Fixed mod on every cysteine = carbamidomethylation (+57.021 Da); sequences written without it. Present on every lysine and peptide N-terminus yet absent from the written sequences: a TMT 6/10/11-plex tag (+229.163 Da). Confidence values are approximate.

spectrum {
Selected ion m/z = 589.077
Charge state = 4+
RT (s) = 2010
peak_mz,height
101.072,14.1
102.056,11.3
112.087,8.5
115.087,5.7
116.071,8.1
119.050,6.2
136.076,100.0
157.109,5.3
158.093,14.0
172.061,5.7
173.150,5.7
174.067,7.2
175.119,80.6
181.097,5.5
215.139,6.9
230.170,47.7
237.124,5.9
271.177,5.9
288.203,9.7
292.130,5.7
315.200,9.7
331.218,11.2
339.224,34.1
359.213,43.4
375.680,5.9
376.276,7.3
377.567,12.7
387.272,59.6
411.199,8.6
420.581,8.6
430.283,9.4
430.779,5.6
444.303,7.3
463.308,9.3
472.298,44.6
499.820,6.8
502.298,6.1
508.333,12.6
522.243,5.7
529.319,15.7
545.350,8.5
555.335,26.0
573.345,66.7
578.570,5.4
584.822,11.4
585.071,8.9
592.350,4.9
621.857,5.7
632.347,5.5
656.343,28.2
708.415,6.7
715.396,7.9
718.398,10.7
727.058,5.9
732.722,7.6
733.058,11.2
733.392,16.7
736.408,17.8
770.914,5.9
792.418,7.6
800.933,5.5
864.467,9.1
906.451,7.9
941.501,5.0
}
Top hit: ELTYQTEEDRKN(deam)VLR
Match confidence: very strong
Calculated monoisotopic mass: 2352.2691 Da | Matched intensity: 80% | Backbone bonds with an ion: 13 of 14 | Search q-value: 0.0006 | Precursor neutral mass: 2352.279 Da
Peak annotations:
- imm. Y, 136.08
- y1+, 175.12
- b3+, 573.35
- y3+, 387.27
- intact tag, 230.17
- b2+, 472.30
- b1+, 359.21
- y6+++, 339.22
- b12+++, 656.34
- b3-H2O+, 555.34
- b4+, 736.41
- imm. Q, 101.07
- y1-NH3+, 158.09
- y7+++, 377.57
- y6++, 508.33
- precursor-NH3++++, 584.82
- imm. E, 102.06
- a1+, 331.22
- b4-H2O+, 718.40
- y2+, 288.20
- y5++, 430.28
- b5+, 864.47
- precursor-NH3++++ 13C, 585.07
- y8+++, 420.58
- imm. R-NH3, 112.09
- a3+, 545.35
- a2+, 444.30
- internal-LT, 215.14
- y6-NH3++, 499.82
- a4+, 708.42
- y4+, 502.30
- y2-NH3+, 271.18
- b14+++, 727.06
- internal-YQ, 292.13
- y8-NH3++, 621.86
- y11-NH3++, 800.93
- y1-H2O+, 157.11
- y13++, 941.50

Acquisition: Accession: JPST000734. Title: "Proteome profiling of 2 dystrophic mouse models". The sample derives from Mus musculus. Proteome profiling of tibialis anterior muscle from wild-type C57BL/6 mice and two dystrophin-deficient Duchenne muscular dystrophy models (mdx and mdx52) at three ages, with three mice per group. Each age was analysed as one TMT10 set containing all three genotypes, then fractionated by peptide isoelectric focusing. Experimental condition: strain: C57BL/6 background; material: tibialis anterior muscle; health: mixed: healthy and Duchenne muscular dystrophy models; time: 16 weeks of age; multiplexed genotypes: wild type, mdx, mdx52 (3 mice each); fraction: IEF fraction 46. The sample was digested using trypsin. Acquisition: HCD on Q Exactive.